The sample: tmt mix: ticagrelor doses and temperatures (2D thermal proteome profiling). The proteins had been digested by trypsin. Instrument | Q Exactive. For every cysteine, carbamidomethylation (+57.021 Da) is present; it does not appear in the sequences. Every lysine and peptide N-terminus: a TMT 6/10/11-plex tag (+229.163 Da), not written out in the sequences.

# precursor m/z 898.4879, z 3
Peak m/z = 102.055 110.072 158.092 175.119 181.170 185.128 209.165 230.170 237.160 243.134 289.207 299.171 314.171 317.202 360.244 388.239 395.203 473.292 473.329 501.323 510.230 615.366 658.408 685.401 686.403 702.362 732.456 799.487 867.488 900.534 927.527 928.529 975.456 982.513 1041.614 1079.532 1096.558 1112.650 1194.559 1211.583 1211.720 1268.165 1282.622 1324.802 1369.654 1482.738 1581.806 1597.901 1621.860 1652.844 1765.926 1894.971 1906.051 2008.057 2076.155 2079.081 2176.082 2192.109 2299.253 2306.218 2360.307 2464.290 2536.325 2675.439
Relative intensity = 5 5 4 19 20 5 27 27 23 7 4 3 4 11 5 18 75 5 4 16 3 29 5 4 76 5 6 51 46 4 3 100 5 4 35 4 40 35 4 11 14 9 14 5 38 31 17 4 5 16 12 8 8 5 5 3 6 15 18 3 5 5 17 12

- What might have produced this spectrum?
  1. SALNALELAVLSADNDKDGYR (prob. 99%)

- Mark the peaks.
  175.12 y1
395.20 y3
510.23 y4
867.49 y5
982.51 y6
1096.56 y7
1211.58 y8
1282.62 y9
1369.65 y10
1482.74 y11
1581.81 y12
1652.84 y13
1765.93 y14
1894.97 y15
2008.06 y16
2079.08 y17
2306.22 y19
317.20 b1
388.24 b2
501.32 b3
615.37 b4
686.40 b5
799.49 b6
928.53 b7
1041.61 b8
1112.65 b9
1211.72 b10
1324.80 b11
1597.90 b14
2299.25 b18
158.09 y1-17
1079.53 y7-17
1194.56 y8-17
289.21 a1
360.24 a2
473.33 a3
658.41 a5
900.53 a7
185.13 internal AL
243.13 internal LE
299.17 internal ALN
314.17 internal ALE
473.29 internal DK
702.36 internal DNDK
102.06 immonium E
230.17 whole tag

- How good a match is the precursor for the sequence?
  The theoretical value, m/z 898.4885, yields a relative error of -0.7 ppm.